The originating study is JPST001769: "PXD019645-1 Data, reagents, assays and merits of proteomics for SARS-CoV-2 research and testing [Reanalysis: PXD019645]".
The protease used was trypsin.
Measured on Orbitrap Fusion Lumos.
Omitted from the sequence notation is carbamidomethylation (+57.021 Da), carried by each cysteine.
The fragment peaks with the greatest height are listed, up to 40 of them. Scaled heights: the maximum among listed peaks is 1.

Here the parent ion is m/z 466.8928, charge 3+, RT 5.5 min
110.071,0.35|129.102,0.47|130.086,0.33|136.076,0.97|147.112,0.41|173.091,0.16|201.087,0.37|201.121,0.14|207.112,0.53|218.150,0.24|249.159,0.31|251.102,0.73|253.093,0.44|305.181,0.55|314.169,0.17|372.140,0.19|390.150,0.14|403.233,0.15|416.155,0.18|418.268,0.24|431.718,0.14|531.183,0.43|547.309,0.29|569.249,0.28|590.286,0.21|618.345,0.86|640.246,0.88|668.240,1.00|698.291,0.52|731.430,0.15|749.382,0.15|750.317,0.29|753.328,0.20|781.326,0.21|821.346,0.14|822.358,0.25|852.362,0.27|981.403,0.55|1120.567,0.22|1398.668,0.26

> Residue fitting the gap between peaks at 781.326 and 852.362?
Spacing 71.036 -> alanine (A), residue mass 71.037.

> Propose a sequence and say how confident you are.
DYHDHIAEISAK [very high, 99%]

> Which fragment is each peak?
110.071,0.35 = H immonium|129.102,0.47 = y1-18|130.086,0.33 = y1-17|136.076,0.97 = Y immonium|147.112,0.41 = y1|173.091,0.16 = internal-AE-28|201.087,0.37 = internal-AE|201.121,0.14 = y2-17|207.112,0.53 = ?|218.150,0.24 = y2|249.159,0.31 = ?|251.102,0.73 = a2|253.093,0.44 = internal-HD|305.181,0.55 = y3|314.169,0.17 = internal-IAE|372.140,0.19 = ?|390.150,0.14 = internal-HDH|403.233,0.15 = ?|416.155,0.18 = b3|418.268,0.24 = y4|431.718,0.14 = ?|531.183,0.43 = b4|547.309,0.29 = y5|569.249,0.28 = ?|590.286,0.21 = ?|618.345,0.86 = y6|640.246,0.88 = a5|668.240,1.00 = b5|698.291,0.52 = ?|731.430,0.15 = y7|749.382,0.15 = ?|750.317,0.29 = ?|753.328,0.20 = a6|781.326,0.21 = b6|821.346,0.14 = ?|822.358,0.25 = ?|852.362,0.27 = b7|981.403,0.55 = b8|1120.567,0.22 = y10|1398.668,0.26 = precursor

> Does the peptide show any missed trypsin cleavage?
Zero.

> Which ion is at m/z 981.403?
m/z 981.403 is identified as b8, representing the first 8 residues (DYHDHIAE), charge 1+.

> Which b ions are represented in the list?
b3, b4, b5, b6, b7 and b8.

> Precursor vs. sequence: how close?
Expected m/z 466.8931; deviation -0.7 ppm.